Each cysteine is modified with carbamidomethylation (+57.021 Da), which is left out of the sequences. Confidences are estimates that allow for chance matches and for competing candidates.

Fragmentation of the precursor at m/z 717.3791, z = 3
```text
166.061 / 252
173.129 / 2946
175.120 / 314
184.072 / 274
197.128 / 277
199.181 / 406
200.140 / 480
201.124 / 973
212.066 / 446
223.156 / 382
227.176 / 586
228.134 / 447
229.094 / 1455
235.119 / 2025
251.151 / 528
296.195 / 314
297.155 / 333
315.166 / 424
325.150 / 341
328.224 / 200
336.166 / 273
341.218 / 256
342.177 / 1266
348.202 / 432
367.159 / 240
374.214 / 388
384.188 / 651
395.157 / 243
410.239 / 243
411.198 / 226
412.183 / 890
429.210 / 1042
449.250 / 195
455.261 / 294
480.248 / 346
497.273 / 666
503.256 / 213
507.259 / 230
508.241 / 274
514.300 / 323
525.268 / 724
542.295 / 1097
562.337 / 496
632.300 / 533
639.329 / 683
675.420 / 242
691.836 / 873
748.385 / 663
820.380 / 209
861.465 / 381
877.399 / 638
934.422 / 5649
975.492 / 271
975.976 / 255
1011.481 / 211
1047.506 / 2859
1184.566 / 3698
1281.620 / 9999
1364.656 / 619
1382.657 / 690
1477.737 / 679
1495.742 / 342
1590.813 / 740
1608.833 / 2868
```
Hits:
1. SLNNIILTPHIGGSTEEAQR: very high, 99%
Monoisotopic mass: 2149.1127 Da | Mass error: +1.3 ppm | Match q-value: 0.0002 | Protein: 2-oxoglutarate reductase (BJF96_g5875, A0A2J8F126) | Measured neutral mass: 2149.115 Da | Residues the ladder does not order: S1-L2, S14-T15, A18-Q19
Fragment ions:
```text
166.061 / 252 "unknown"
173.129 / 2946 "a2"
175.120 / 314 "y1"
184.072 / 274 "unknown"
197.128 / 277 "unknown"
199.181 / 406 "internal-II-CO"
200.140 / 480 "internal-LN-CO"
201.124 / 973 "b2"
212.066 / 446 "unknown"
223.156 / 382 "internal-HI-CO"
227.176 / 586 "internal-II"
228.134 / 447 "internal-LN"
229.094 / 1455 "internal-NN"
235.119 / 2025 "internal-PH"
251.151 / 528 "internal-HI"
296.195 / 314 "unknown"
297.155 / 333 "b3-H2O"
315.166 / 424 "b3"
325.150 / 341 "unknown"
328.224 / 200 "internal-ILT"
336.166 / 273 "internal-TPH"
341.218 / 256 "internal-NII"
342.177 / 1266 "internal-LNN"
348.202 / 432 "internal-PHI"
367.159 / 240 "unknown"
374.214 / 388 "y3"
384.188 / 651 "unknown"
395.157 / 243 "unknown"
410.239 / 243 "unknown"
411.198 / 226 "b4-H2O"
412.183 / 890 "b4-NH3"
429.210 / 1042 "b4"
449.250 / 195 "internal-LTPH"
455.261 / 294 "internal-LNNI"
480.248 / 346 "unknown"
497.273 / 666 "unknown"
503.256 / 213 "y4"
507.259 / 230 "unknown"
508.241 / 274 "unknown"
514.300 / 323 "a5"
525.268 / 724 "b5-NH3"
542.295 / 1097 "b5"
562.337 / 496 "unknown"
632.300 / 533 "y5"
639.329 / 683 "unknown"
675.420 / 242 "unknown"
691.836 / 873 "y13++"
748.385 / 663 "y14++"
820.380 / 209 "y7"
861.465 / 381 "y16++"
877.399 / 638 "y8"
934.422 / 5649 "y9"
975.492 / 271 "unknown"
975.976 / 255 "unknown"
1011.481 / 211 "unknown"
1047.506 / 2859 "y10"
1184.566 / 3698 "y11"
1281.620 / 9999 "y12"
1364.656 / 619 "y13-H2O"
1382.657 / 690 "y13"
1477.737 / 679 "y14-H2O"
1495.742 / 342 "y14"
1590.813 / 740 "y15-H2O"
1608.833 / 2868 "y15"
```

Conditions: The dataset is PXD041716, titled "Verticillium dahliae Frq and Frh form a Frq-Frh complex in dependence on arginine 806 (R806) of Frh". The sample under study is from Verticillium dahliae JR2. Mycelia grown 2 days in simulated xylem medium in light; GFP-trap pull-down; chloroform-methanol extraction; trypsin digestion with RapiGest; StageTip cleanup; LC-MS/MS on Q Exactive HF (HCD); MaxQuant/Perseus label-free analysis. Sample details: strain: JR2; material: mycelium; medium: simulated xylem medium; time: 2 days; extract: GFP pull-down eluate. Digestion was done with trypsin. Measurements were performed with Q Exactive HF as the instrument. Peaks come from MaxQuant's processed lists, in which most multiply charged fragments are given as 1+.